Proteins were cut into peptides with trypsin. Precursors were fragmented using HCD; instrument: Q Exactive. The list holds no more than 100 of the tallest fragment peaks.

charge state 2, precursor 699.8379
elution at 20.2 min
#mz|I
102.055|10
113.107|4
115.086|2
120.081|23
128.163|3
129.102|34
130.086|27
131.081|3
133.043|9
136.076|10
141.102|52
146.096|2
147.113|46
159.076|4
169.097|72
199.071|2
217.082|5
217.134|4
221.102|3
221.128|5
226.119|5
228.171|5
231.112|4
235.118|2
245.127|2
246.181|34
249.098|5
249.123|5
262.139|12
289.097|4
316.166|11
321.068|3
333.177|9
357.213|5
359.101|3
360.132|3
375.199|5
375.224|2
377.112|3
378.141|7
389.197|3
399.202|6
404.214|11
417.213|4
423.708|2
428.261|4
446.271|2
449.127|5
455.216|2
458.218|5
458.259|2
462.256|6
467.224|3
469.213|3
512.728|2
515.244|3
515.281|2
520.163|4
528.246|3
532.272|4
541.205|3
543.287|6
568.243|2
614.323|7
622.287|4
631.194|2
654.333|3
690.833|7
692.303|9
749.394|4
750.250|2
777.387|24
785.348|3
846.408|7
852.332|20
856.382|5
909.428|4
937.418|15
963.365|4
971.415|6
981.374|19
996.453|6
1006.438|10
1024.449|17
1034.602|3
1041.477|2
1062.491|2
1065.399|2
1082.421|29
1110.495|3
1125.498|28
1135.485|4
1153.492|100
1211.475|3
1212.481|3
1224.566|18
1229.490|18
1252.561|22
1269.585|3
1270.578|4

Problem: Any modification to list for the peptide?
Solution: Yes (carbamidomethylation on C8).

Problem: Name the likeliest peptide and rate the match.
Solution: SALRDAYC(+57.02)SEVK - 99%

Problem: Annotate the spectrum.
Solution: 102.055 Imm-E, 129.102 y1-18, 130.086 y1-17, 131.081 a2, 133.043 Imm-C(cam), 136.076 Imm-Y, 147.113 y1, 159.076 b2, 228.171 y2-18, 246.181 y2, 357.213 y3-18, 359.101 int C(+57.02)SE-18, 375.224 y3, 377.112 int C(+57.02)SE, 389.197 b7^2+, 428.261 b4, 462.256 y4, 469.213 b8^2+, 512.728 b9^2+, 543.287 b5, 568.243 b10-18^2+, 614.323 b6, 622.287 y5, 690.833 prec-18^2+, 749.394 a7, 777.387 b7, 785.348 y6, 856.382 y7, 909.428 a8, 937.418 b8, 971.415 y8, 996.453 a9, 1006.438 b9-18, 1024.449 b9, 1110.495 y9-17, 1125.498 a10, 1135.485 b10-18, 1153.492 b10, 1224.566 a11, 1252.561 b11

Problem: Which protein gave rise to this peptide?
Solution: Microtubule-associated protein 1B (MAP1B, P46821), residues 1221 to 1232.